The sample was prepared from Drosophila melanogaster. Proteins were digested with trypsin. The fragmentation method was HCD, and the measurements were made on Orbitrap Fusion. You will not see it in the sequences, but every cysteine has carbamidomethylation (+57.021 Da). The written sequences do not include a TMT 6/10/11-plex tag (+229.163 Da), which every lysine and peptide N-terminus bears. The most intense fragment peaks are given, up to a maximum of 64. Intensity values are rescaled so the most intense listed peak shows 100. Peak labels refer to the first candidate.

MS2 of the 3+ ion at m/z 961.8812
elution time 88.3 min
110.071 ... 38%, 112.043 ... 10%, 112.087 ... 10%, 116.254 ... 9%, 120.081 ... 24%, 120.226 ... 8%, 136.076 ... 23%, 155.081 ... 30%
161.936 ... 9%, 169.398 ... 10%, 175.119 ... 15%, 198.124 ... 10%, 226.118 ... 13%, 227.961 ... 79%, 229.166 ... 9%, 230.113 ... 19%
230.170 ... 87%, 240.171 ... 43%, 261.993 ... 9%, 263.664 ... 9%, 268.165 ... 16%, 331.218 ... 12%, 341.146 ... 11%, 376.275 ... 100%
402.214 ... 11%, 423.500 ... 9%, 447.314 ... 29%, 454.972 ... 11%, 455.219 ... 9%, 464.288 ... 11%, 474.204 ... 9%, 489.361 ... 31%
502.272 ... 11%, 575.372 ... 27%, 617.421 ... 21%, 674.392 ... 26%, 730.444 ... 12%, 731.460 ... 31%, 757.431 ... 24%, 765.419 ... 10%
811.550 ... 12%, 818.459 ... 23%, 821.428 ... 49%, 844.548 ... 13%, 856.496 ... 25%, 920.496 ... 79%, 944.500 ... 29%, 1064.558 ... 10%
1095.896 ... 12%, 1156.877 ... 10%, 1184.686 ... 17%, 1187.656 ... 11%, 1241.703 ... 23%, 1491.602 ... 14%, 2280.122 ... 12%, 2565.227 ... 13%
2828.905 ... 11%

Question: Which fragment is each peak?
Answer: {"376.28": "y1 +K", "489.36": "y2 +L", "617.42": "y3 +Q", "731.46": "y4 +N", "844.55": "y5 +I", "1184.69": "y8 +PQD", "1241.70": "y9 +G", "331.22": "b1 +T", "674.39": "b4 +ITE", "821.43": "b5 +M[+15.9949]", "920.50": "b6 +V", "1187.66": "b9 +PGI", "757.43": "b5-CH4SO", "856.50": "b6-CH4SO", "268.17": "int(PGI)", "341.15": "int(PQD)", "230.17": "intact tag"}

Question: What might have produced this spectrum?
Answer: TITEM[+15.9949]VPGILTQLGPQDINQLK
P(correct): 0.99

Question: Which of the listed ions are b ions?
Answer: b1, b4, b5, b6 and b9.

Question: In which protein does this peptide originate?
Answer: Transcription factor BTF3 (bic, Q9U9Q7), residues 93 to 114.

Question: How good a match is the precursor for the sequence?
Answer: +0.9 ppm, based on a calculated m/z of 961.8804.